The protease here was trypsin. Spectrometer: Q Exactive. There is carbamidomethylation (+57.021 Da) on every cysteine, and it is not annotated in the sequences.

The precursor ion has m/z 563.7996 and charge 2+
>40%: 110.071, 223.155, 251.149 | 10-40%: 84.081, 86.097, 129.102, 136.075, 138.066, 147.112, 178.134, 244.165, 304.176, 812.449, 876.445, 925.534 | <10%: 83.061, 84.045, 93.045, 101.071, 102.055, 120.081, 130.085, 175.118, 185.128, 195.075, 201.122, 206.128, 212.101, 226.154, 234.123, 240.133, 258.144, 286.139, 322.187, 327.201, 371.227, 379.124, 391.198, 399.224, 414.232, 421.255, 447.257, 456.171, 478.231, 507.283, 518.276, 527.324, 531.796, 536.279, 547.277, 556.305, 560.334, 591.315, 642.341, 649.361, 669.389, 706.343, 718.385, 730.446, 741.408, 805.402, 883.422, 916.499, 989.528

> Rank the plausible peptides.
HLAVDISM(ox)PK
Certainty: 0.99

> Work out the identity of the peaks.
{"84.08": "K-NH3 immonium", "86.10": "L/I immonium", "110.07": "H immonium", "129.10": "y1-H2O", "130.09": "y1-NH3", "147.11": "y1", "185.13": "int. LA", "201.12": "int. IS", "223.16": "a2", "226.15": "y2-H2O", "244.17": "y2", "251.15": "b2", "286.14": "int. AVD", "304.18": "b3-H2O", "322.19": "b3", "327.20": "y3-CH4SO", "391.20": "y3", "399.22": "int. LAVD", "414.23": "y4-CH4SO", "421.26": "b4", "478.23": "y4", "518.28": "b5-H2O", "531.80": "precursor-CH4SO++", "536.28": "b5", "591.32": "y5", "642.34": "y6-CH4SO", "649.36": "b6", "706.34": "y6", "718.39": "b7-H2O", "741.41": "y7-CH4SO", "805.40": "y7", "812.45": "y8-CH4SO", "876.45": "y8", "883.42": "b8", "925.53": "y9-CH4SO", "989.53": "y9"}

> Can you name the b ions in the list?
b2, b3, b4, b5, b6 and b8.

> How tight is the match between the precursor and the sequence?
Expected m/z 563.7999; deviation -0.5 ppm.